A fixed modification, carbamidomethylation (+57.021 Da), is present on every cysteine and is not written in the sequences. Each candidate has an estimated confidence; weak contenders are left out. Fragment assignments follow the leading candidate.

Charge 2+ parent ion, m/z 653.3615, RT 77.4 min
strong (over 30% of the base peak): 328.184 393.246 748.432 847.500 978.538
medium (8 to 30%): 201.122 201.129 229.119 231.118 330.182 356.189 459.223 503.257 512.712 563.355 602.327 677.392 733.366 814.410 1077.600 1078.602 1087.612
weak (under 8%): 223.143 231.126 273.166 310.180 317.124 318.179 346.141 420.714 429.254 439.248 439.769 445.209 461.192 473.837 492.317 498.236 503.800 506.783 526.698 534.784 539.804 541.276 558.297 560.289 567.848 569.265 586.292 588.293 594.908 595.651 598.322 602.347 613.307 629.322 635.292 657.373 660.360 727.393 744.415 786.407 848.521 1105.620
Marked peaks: a2 = 201.122, b2 = 229.119, b3-H2O = 310.180, internal AVF = 318.179, b3 = 328.184, internal VMV = 330.182, internal VANA = 356.189, y3 = 393.246, b4 = 459.223, y4 = 492.317, b5 = 558.297, y5 = 563.355, b6 = 629.322, y6-NH3 = 660.360, y6 = 677.392, y7 = 748.432, b8 = 814.410, y8 = 847.500, y9 = 978.538, y10 = 1077.600, y10 isotope = 1078.602
Interpretation: DIVMVANAVFVK [near certain, 99%]
Modified residues: none | Intensity explained: 69% | Backbone bonds with an ion: 8 of 11 | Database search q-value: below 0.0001 | Source protein: Glia-derived nexin (SERPINE2, A0AAA9S3N0) | Location: 130-141 | Measured neutral mass: 1304.708 Da | Order taken from the database: D1-I2, F10-K12

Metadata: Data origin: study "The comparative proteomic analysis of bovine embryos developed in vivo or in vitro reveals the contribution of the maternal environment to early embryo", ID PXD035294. The sample was sourced from Bos taurus. Digested with trypsin. Acquisition instrument: timsTOF.